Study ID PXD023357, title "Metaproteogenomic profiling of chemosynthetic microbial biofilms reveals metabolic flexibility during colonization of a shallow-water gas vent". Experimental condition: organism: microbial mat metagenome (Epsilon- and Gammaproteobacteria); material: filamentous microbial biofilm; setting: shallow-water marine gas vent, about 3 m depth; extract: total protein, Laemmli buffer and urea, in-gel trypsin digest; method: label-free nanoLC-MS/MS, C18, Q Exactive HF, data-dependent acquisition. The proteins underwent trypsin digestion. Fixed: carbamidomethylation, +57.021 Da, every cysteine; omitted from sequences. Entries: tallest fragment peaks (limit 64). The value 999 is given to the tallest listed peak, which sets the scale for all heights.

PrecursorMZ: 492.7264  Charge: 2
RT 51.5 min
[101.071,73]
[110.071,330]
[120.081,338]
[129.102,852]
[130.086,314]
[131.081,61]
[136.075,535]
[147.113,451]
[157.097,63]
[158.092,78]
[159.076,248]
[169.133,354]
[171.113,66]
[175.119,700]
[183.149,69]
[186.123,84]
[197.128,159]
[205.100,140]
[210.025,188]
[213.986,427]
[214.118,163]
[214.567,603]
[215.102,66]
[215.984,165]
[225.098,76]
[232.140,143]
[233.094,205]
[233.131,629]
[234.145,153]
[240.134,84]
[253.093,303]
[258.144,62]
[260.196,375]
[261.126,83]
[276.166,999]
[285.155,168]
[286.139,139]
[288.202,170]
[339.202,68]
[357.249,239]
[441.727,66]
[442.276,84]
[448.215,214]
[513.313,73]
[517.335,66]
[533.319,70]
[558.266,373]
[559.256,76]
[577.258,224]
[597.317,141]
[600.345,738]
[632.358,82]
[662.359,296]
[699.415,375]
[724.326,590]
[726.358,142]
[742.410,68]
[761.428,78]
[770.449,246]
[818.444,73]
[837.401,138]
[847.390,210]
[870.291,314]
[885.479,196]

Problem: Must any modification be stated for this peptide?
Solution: Yes. The peptide carries the following: oxidation on M1.

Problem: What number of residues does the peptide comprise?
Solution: Peptide length = 8 residues.

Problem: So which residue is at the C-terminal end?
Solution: Arginine (R)

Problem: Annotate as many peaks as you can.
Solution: 120.081: imm. F | 158.092: y1-NH3 | 175.119: y1 | 197.128: b2-CH4SO | 233.131: a2 | 261.126: b2 | 276.166: y2 | 448.215: y4 | 577.258: y5 | 724.326: y6 | 837.401: y7

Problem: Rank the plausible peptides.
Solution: M[+15.9949]LFEGDTR (very strong)

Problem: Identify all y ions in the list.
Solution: y1, y2, y4, y5, y6 and y7.